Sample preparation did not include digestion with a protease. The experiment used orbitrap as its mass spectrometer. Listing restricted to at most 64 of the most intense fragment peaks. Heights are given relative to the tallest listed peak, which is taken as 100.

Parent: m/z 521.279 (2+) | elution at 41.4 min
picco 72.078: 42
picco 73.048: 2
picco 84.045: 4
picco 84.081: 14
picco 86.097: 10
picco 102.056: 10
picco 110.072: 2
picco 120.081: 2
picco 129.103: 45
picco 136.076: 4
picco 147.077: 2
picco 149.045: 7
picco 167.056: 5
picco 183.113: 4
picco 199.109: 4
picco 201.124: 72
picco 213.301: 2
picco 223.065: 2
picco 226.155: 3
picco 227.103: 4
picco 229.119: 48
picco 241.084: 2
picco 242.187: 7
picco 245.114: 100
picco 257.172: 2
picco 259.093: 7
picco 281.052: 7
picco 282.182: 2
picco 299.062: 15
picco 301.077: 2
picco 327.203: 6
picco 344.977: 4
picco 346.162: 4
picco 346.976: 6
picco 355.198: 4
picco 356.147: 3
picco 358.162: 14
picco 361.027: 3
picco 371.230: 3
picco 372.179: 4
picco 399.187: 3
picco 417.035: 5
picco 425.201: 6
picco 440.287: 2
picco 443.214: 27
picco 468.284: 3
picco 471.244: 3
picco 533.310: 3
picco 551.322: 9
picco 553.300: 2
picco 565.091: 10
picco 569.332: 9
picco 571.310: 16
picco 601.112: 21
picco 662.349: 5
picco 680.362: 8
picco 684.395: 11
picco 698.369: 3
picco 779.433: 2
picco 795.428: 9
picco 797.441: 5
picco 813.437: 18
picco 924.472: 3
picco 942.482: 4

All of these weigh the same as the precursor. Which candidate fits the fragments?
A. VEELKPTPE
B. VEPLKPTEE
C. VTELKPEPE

Option A. Compare the matched b and y ions: 11 for A, 3 for B and 4 for C.

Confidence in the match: confident
Fragment matches: immonium E-H2O = 84.045, immonium K-NH3 = 84.081, immonium L/I = 86.097, immonium E = 102.056, int PT = 199.109, a2 = 201.124, int KP = 226.155, y2-H2O = 227.103, b2 = 229.119, int EE-H2O = 241.084, int LK = 242.187, y2 = 245.114, int EE = 259.093, int KPT = 327.203, y3 = 346.162, b3 = 358.162, int ELK = 371.230, int EEL = 372.179, y4-H2O = 425.201, int LKPT = 440.287, y4 = 443.214, int ELKP = 468.284, b4 = 471.244, y5-H2O = 553.300, y5 = 571.310, y6 = 684.395, b7-H2O = 779.433, y7-H2O = 795.428, b7 = 797.441, y7 = 813.437, y8-H2O = 924.472, y8 = 942.482